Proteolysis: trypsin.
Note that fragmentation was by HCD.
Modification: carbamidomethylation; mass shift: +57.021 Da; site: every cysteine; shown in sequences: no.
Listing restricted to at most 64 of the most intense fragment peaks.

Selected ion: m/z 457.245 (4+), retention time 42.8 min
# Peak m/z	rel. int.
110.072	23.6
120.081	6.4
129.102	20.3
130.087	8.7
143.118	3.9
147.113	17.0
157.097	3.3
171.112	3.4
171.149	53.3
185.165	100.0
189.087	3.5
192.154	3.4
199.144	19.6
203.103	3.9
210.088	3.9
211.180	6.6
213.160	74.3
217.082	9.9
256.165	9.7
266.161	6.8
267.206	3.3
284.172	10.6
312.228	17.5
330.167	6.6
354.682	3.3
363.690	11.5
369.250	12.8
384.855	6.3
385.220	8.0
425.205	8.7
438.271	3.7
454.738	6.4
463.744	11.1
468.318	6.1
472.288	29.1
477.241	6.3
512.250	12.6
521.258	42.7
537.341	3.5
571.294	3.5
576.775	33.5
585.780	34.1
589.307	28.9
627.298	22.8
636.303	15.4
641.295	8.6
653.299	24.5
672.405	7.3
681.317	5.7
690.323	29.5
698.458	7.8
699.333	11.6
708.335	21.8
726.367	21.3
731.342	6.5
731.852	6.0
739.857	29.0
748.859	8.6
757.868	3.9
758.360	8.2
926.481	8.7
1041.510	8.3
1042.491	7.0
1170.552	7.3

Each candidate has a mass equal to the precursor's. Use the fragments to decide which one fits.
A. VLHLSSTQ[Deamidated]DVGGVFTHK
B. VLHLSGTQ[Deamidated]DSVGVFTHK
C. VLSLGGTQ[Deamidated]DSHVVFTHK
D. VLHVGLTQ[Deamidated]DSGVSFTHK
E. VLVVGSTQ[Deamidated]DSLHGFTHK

Option: E; peptide: VLVVGSTQ[Deamidated]DSLHGFTHK. Ion types: b and y; matched: 4 for A, 4 for B, 4 for C, 4 for D and 18 for E.

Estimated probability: 0.99
Fragment matches:
m/z 147.113: y_1
m/z 284.172: y_2
m/z 385.220: y_3
m/z 589.307: y_5
m/z 726.367: y_6
m/z 363.690: y_6++
m/z 926.481: y_8
m/z 463.744: y_8++
m/z 1041.510: y_9
m/z 521.258: y_9++
m/z 1170.552: y_10
m/z 585.780: y_10++
m/z 636.303: y_11++
m/z 708.335: y_13++
m/z 757.868: y_14++
m/z 213.160: b_2
m/z 312.228: b_3
m/z 468.318: b_5
m/z 129.102: y_1-H2O
m/z 130.087: y_1-NH3
m/z 266.161: y_2-H2O
m/z 571.294: y_5-H2O
m/z 354.682: y_6-H2O++
m/z 454.738: y_8-H2O++
m/z 512.250: y_9-H2O++
m/z 576.775: y_10-H2O++
m/z 627.298: y_11-H2O++
m/z 699.333: y_13-H2O++
m/z 748.859: y_14-H2O++
m/z 537.341: b_6-H2O
m/z 185.165: a_2
m/z 157.097: int(VG)
m/z 171.149: int(VV-CO)
m/z 189.087: int(ST)
m/z 199.144: int(VV)
m/z 256.165: int(VVG)
m/z 369.250: int(LVVG)
m/z 110.072: imm(H)
m/z 120.081: imm(F)